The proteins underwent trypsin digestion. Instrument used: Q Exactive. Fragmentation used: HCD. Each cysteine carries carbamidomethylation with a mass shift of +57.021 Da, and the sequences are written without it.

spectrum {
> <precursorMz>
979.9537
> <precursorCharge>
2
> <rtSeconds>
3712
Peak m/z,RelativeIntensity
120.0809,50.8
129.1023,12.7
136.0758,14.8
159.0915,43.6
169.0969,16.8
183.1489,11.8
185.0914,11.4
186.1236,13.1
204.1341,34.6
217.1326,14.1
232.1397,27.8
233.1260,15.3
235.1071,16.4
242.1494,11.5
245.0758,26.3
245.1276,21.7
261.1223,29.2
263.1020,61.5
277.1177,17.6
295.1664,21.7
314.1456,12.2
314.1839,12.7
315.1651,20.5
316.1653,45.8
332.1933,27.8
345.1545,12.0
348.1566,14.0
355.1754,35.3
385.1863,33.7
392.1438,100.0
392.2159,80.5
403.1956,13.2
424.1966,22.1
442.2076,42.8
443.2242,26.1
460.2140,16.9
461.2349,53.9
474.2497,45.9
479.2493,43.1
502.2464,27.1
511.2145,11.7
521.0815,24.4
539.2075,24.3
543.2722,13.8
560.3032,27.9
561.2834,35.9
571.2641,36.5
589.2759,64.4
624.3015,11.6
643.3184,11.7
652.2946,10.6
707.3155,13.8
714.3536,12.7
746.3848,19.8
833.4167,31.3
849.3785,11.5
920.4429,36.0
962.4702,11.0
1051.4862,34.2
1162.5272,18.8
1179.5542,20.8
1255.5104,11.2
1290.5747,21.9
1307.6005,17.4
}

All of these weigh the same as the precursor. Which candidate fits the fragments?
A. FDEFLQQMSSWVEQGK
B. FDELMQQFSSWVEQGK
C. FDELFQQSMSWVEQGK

(A)
In terms of matched b and y ions, the counts are 14 for A, 9 for B and 12 for C.

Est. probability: 99%
Peaks accounted for: b3 at 392.1438, b2 at 263.1020, y4 at 461.2349, Imm-F at 120.0809, Imm-W at 159.0915, y8 at 920.4429, y2 at 204.1341, y9 at 1051.4862, y7 at 833.4167, y5 at 560.3032, y3 at 332.1933, int(DE) at 245.0758, y4-H2O at 443.2242, b4 at 539.2075, y11-NH3 at 1290.5747, y10 at 1179.5542, y3-NH3 at 315.1651, y6 at 746.3848, y10-NH3 at 1162.5272, int(EF) at 277.1177, y11 at 1307.6005, a2 at 235.1071, y5-NH3 at 543.2722, y2-H2O at 186.1236, y3-H2O at 314.1839, y1-H2O at 129.1023, a4 at 511.2145, a5 at 624.3015, int(LQ) at 242.1494, b5 at 652.2946